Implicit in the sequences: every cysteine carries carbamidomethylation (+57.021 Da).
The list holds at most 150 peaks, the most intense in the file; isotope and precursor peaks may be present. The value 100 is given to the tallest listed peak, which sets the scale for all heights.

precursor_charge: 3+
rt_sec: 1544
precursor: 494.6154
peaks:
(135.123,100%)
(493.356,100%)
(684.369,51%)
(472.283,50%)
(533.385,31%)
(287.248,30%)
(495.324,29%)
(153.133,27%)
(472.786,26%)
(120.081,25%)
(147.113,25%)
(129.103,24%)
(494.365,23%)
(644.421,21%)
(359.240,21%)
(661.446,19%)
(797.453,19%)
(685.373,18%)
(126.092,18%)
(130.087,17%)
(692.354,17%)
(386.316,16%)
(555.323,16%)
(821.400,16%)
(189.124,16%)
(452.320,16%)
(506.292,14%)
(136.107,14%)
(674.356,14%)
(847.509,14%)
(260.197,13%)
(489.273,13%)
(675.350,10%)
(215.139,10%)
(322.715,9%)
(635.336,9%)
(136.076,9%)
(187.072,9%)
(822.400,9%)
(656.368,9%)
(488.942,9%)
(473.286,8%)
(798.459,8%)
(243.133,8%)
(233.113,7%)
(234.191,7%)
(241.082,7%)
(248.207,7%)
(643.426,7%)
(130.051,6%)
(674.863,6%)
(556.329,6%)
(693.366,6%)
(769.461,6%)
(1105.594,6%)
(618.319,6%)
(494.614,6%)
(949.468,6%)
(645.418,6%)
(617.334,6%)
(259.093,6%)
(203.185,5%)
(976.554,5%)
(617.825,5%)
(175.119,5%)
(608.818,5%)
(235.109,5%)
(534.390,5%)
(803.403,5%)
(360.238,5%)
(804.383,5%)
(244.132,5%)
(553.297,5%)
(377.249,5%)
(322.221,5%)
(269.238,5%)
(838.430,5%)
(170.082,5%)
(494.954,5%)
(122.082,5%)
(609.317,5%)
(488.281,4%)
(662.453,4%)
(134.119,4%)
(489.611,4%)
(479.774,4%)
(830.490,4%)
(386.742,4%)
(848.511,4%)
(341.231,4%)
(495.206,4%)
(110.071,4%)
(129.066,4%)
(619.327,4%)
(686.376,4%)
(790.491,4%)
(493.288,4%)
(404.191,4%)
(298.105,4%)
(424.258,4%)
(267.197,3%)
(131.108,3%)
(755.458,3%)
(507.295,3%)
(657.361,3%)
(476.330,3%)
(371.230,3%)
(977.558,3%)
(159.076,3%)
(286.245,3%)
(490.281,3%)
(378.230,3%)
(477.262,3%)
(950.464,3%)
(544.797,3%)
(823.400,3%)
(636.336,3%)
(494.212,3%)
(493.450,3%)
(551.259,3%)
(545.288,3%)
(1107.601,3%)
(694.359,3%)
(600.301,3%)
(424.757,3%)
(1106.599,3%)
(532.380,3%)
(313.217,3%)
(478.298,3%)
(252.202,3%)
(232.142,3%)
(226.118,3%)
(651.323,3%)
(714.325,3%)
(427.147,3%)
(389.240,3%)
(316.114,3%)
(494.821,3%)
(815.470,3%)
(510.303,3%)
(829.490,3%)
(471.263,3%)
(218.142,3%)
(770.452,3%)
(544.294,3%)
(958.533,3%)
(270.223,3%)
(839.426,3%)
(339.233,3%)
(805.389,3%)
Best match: K(+6)LEEEGEQFVK(+6)K(+6), almost certain
Elemental formula: C47[13C]18H106N16O22 | Monoisotopic mass: 1480.8271 Da | Protein match: Sterol carrier protein 2 (Scp2, P32020) | Species: Mus musculus | Order not shown by the fragments: K1-L2
Fragment annotation: 153.133 (y1), 287.248 (y2), 386.316 (y3), 533.385 (y4), 267.197 (y4(2+)), 661.446 (y5), 790.491 (y6), 847.509 (y7), 424.258 (y7(2+)), 976.554 (y8), 1105.594 (y9), 553.297 (y9(2+)), 617.825 (y10(2+)), 248.207 (b2), 377.249 (b3), 506.292 (b4), 635.336 (b5), 692.354 (b6), 821.400 (b7), 135.123 (y1-H2O), 136.107 (y1-NH3), 269.238 (y2-H2O), 270.223 (y2-NH3), 644.421 (y5-NH3), 322.715 (y5-NH3(2+)), 386.742 (y6-H2O(2+)), 829.490 (y7-H2O), 830.490 (y7-NH3), 958.533 (y8-H2O), 479.774 (y8-H2O(2+)), 544.294 (y9-H2O(2+)), 608.818 (y10-H2O(2+)), 359.240 (b3-H2O), 488.281 (b4-H2O), 478.298 (a4), 488.942 (precursor-NH3(3+)), 494.614 (precursor(3+)), 159.076 (internal EG-CO), 187.072 (internal EG), 215.139 (internal LE-CO), 234.191 (internal VK(+6)), 241.082 (internal EE-H2O), 243.133 (internal LE), 259.093 (internal EE), 298.105 (internal EEG-H2O), 316.114 (internal EEG), 120.081 (Imm-F), 424.757 (y7(2+) iso1), 489.273 (precursor-NH3(3+) iso1), 489.611 (precursor-NH3(3+) iso2), 507.295 (b4 iso1), 534.390 (y4 iso1), 544.797 (y9-H2O(2+) iso1), 609.317 (y10-H2O(2+) iso1), 636.336 (b5 iso1), 662.453 (y5 iso1), 822.400 (b7 iso1), 823.400 (b7 iso2), 848.511 (y7 iso1), 977.558 (y8 iso1), 1106.599 (y9 iso1), 1107.601 (y9 iso2)

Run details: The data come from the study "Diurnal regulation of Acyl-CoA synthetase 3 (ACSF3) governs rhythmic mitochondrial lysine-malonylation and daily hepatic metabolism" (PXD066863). Organism of origin: Mus musculus. Liver extracts in 8 M urea with inhibitors, mixed with heavy SILAC reference, reduced, alkylated, LysC/trypsin digested, HLB desalted; anti-malonyl-lysine immunoaffinity enrichment; nanoLC C18 90-min gradient on Orbitrap Exploris 480. Conditions of this sample: material: liver; genotype: Acsf3 knockdown (sh-Acsf3); time: 21 hour; extract: anti-malonyl-lysine antibody enrichment; spike-in: heavy SILAC liver reference mix. The proteins were cleaved with trypsin. Instrument: Orbitrap Exploris 480, HCD.